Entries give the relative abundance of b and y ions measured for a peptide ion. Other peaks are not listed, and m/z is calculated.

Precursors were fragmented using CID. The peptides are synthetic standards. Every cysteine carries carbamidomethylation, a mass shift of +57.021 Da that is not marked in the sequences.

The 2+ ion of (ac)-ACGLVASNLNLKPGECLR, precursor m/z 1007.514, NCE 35
"331.1071","10" (b3)
"444.1911","16" (b4)
"448.2337","5" (y3)
"543.2595","15" (b5)
"543.7899","2" (y9++)
"614.2966","8" (b6)
"634.2977","2" (y5)
"700.8694","2" (y12++)
"701.3287","3" (b7)
"731.3505","100" (y6)
"736.3879","4" (y13++)
"785.9221","4" (y14++)
"842.4642","2" (y15++)
"859.4454","22" (y7)
"870.9749","3" (y16++)
"928.4557","15" (b9)
"950.9902","6" (y17++)
"972.5295","7" (y8)
"1042.4987","1" (b10)
"1086.5724","11" (y9)
"1155.5826","18" (b11)
"1199.6565","6" (y10)
"1313.6995","6" (y11)
"1400.7314","11" (y12)
"1471.7686","13" (y13)
"1570.8370","4" (y14)

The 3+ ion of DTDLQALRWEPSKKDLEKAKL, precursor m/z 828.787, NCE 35
"260.1969","5" (y2)
"332.1089","14" (b3)
"445.1929","5" (b4)
"457.2405","10" (b8++)
"459.3289","14" (y4)
"472.7924","10" (y8++)
"550.2802","10" (b9++)
"573.2515","10" (b5)
"588.3715","10" (y5)
"614.8015","10" (b10++)
"628.8823","57" (y11++)
"644.2886","10" (b6)
"663.3279","14" (b11++)
"693.4036","19" (y12++)
"701.4556","33" (y6)
"706.8439","29" (b12++)
"757.3727","29" (b7)
"770.8914","19" (b13++)
"786.4432","38" (y13++)
"816.4825","62" (y7)
"864.4938","19" (y14++)
"892.4523","43" (b15++)
"913.4738","24" (b8)
"921.0358","24" (y15++)
"944.5775","33" (y8)
"948.9943","10" (b16++)
"956.5544","33" (y16++)
"1013.5156","48" (b17++)
"1020.5837","24" (y17++)
"1072.6725","10" (y9)
"1077.1257","5" (y18++)
"1077.5631","71" (b18++)
"1099.5531","14" (b9)
"1113.0817","100" (b19++)
"1134.6392","19" (y19++)
"1159.7045","14" (y10)
"1177.1292","10" (b20++)
"1228.5957","81" (b10)
"1256.7573","24" (y11)
"1412.6804","10" (b12)

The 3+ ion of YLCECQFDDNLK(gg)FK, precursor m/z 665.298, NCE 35
"277.1547","11" (b2)
"294.1812","9" (y2)
"382.2267","2" (y5++)
"437.1853","8" (b3)
"439.7402","3" (y6++)
"497.2536","4" (y7++)
"536.3191","17" (y3)
"566.2279","8" (b4)
"570.7878","8" (y8++)
"634.8171","4" (y9++)
"649.4032","6" (y4)
"714.8325","15" (y10++)
"726.2585","5" (b5)
"763.4461","6" (y5)
"779.3538","12" (y11++)
"850.8558","30" (b12++)
"854.3171","10" (b6)
"859.3691","100" (y12++)
"878.4730","7" (y6)
"915.9111","15" (y13++)
"924.3900","3" (b13++)
"993.5000","13" (y7)
"1001.3856","3" (b7)
"1116.4125","2" (b8)
"1140.5684","3" (y8)
"1345.4824","2" (b10)